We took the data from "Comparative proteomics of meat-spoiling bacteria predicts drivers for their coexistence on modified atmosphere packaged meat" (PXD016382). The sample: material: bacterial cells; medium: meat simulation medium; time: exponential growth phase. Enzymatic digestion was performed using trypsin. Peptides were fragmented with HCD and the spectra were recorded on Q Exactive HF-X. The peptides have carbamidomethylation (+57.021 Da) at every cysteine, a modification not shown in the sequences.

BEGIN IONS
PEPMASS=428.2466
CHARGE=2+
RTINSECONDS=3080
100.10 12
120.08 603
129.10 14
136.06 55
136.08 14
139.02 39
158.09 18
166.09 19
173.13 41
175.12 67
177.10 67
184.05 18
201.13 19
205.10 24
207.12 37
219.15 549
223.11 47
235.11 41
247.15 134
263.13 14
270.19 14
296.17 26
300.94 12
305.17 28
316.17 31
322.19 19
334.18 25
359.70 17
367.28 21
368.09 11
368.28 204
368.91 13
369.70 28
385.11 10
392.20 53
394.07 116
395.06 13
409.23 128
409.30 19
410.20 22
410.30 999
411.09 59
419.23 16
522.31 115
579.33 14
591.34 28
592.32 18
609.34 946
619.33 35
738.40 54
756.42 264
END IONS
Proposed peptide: VFSISFR (99%)
Formula: C41H62N10O10 | Theoretical neutral mass: 854.4650 Da | Error: +15.9 ppm | Bonds covered: 6 of 6 | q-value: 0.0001 | Measured neutral mass: 854.479 Da | Order not shown by the fragments: none
Interpreted peaks: imm. F at 120.08, y(1)-NH3 at 158.09, int SI-CO at 173.13, y(1) at 175.12, int SI at 201.13, int FS-CO at 207.12, a(2) at 219.15, int FS at 235.11, b(2) at 247.15, y(5)-H2O 2+ at 296.17, y(2)-NH3 at 305.17, b(3)-H2O at 316.17, y(2) at 322.19, b(3) at 334.18, y(6)-H2O 2+ at 369.70, y(3)-NH3 at 392.20, y(3) at 409.23, y(4) at 522.31, y(5)-H2O at 591.34, y(5)-NH3 at 592.32, y(5) at 609.34, y(6)-H2O at 738.40, y(6) at 756.42